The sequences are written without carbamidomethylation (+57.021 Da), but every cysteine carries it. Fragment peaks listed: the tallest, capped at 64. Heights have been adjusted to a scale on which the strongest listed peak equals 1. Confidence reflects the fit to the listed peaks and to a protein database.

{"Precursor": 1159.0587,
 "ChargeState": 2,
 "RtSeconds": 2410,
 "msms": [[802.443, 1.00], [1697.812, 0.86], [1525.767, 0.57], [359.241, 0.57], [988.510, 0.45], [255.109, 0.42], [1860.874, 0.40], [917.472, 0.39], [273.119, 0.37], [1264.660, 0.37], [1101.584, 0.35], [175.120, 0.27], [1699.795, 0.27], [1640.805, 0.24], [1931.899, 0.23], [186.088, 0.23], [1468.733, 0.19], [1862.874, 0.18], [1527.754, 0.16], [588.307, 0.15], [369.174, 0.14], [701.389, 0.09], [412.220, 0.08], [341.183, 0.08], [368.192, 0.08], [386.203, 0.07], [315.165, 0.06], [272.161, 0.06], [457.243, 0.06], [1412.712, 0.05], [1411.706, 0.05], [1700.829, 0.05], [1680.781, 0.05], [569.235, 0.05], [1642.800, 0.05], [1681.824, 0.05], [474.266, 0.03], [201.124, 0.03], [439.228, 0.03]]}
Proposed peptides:
1) ANSLAYGN[+0.9840]GGFYLADTLNDALR, 99%
Formula: C102H153N27O35; Calculated mass: 2316.1022 Da; Backbone bonds with an ion: 19 of 21
Explained peaks:
y1	175.120
y3	359.241
y4	474.266
y5	588.307
y6	701.389
y7	802.443
y8	917.472
y9	988.510
y10	1101.584
y11	1264.660
y12	1411.706
y13	1468.733
y14	1525.767
y15	1640.805
y16	1697.812
y17	1860.874
y18	1931.899
b2	186.088
b3	273.119
b4	386.203
b5	457.243
y16-NH3	1680.781
b3-H2O	255.109
b4-H2O	368.192
b4-NH3	369.174
b5-H2O	439.228
internal SL	201.124
internal SLA	272.161
internal NSL	315.165
y12 iso1	1412.712

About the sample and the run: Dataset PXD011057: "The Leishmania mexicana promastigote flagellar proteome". Source organism: Leishmania mexicana MHOM/GT/2001/U1103. The study defines the protein composition of the Leishmania mexicana promastigote flagellum. Promastigotes were deflagellated by calcium shock and mechanical shearing; isolated flagella and deflagellated cell bodies were each split into detergent-soluble and detergent-insoluble fractions, and the four fractions were compared by label-free spectral index quantitation (SINQ) to find proteins enriched in each. Conditions of this sample: run type: fraction series; time: promastigote stage; material: deflagellated cell bodies; extract: detergent-soluble (1% octylglucoside supernatant); fraction: gel slice 3. Proteolytic enzyme: trypsin. The mass spectrometer was Q Exactive.